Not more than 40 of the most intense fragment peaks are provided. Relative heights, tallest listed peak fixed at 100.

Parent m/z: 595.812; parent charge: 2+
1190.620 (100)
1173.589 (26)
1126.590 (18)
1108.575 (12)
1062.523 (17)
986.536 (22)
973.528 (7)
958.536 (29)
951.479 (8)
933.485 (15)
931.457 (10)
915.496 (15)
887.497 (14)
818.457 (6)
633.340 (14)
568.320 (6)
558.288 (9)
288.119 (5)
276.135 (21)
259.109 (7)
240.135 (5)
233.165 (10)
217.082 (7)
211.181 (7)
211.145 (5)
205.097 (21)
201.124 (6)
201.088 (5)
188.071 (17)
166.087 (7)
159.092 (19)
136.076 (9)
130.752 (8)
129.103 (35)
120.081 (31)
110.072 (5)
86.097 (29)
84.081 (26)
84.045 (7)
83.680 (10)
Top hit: KEDGKPLFAW
Conf.: almost certain
Runners-up: none
Mods: none
Theoretical neutral mass: 1189.6132 Da
Explained intensity: 63%
Backbone bonds with an ion: 6 of 9
Source protein: Speriolin-like protein (SPATC1L, Q9H0A9)
Organism: Homo sapiens
Observed mass: 1189.609 Da
Fragment annotation:
205.097: y1
276.135: y2
633.340: y5
818.457: y7
933.485: y8
1062.523: y9
558.288: b5
915.496: b8
986.536: b9
240.135: b2-18
887.497: a8
958.536: a9
1190.620: parent
84.045: imm(E-18)
84.081: imm(K-17)
86.097: imm(L/I)
120.081: imm(F)
159.092: imm(W)

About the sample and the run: Source species: Homo sapiens. Experimental condition: material: xenograft tumor from NSG mouse; clinical group: acute myeloid leukemia; extract: MHC class I peptides. Peptides analyzed as is, no protease digest. Data acquired on Q Exactive HF.